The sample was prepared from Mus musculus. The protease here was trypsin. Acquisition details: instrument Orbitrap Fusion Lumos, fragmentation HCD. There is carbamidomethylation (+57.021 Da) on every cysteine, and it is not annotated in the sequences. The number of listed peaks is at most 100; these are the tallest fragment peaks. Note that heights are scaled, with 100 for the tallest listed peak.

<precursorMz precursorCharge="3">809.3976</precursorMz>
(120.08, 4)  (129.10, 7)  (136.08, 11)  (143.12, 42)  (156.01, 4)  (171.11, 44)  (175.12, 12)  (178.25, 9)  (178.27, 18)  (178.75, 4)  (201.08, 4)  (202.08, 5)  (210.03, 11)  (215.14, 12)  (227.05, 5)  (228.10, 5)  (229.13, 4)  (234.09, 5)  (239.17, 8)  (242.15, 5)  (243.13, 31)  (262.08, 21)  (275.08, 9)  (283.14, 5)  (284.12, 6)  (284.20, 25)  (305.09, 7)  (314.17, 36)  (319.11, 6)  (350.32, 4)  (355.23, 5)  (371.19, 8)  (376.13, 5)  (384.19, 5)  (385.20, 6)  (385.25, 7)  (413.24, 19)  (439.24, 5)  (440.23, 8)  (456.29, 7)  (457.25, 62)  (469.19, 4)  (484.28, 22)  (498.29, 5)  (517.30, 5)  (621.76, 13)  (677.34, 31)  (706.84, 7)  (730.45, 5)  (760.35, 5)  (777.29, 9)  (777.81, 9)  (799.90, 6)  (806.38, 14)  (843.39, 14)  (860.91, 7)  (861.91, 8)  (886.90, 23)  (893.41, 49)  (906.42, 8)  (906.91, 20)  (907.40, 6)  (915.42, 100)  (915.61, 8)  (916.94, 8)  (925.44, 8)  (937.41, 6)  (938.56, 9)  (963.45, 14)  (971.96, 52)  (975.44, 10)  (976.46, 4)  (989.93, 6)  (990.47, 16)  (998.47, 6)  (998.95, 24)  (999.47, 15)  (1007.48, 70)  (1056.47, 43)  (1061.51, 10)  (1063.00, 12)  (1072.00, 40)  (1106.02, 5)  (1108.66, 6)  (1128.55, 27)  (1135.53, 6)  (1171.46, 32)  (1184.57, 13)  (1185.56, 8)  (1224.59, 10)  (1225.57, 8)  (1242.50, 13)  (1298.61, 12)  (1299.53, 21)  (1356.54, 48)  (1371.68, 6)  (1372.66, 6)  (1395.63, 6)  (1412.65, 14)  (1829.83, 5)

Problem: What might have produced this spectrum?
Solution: AVLEALGSCLNNKYSEGYPGQR (prob. 99%)

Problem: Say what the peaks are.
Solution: 915.42 -> y16(2+), 1007.48 -> y18(2+), 457.25 -> y4, 971.96 -> y17(2+), 893.41 -> y8, 171.11 -> b2, 1056.47 -> y9, 143.12 -> a2, 1072.00 -> y19(2+), 314.17 -> internal LEA, 677.34 -> y6, 243.13 -> internal LE, 1128.55 -> y20(2+), 284.20 -> b3, 998.95 -> y18-NH3(2+), 886.90 -> y15(2+), 484.28 -> b5, 906.91 -> y16-NH3(2+), 413.24 -> b4, 1412.65 -> y12, 806.38 -> y7, 963.45 -> y17-NH3(2+), 843.39 -> y14(2+), 1184.57 -> y10, 1298.61 -> y11, 1063.00 -> y19-H2O(2+), 215.14 -> internal LE-CO, 175.12 -> y1, 136.08 -> imm Y, 1224.59 -> b12-H2O, 906.42 -> y16-H2O(2+), 371.19 -> internal EALG, 440.23 -> y4-NH3, 1225.57 -> b12-NH3, 305.09 -> internal GSC, 1395.63 -> y12-NH3, 998.47 -> y18-H2O(2+), 1829.83 -> y16, 439.24 -> y4-H2O, 242.15 -> internal ALG, 976.46 -> b18-H2O(2+), 229.13 -> y4(2+), 201.08 -> internal EA

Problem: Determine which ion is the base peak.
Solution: m/z 915.42 is labelled y16(2+), which refers to the last 16 residues (GSCLNNKYSEGYPGQR), charge 2+.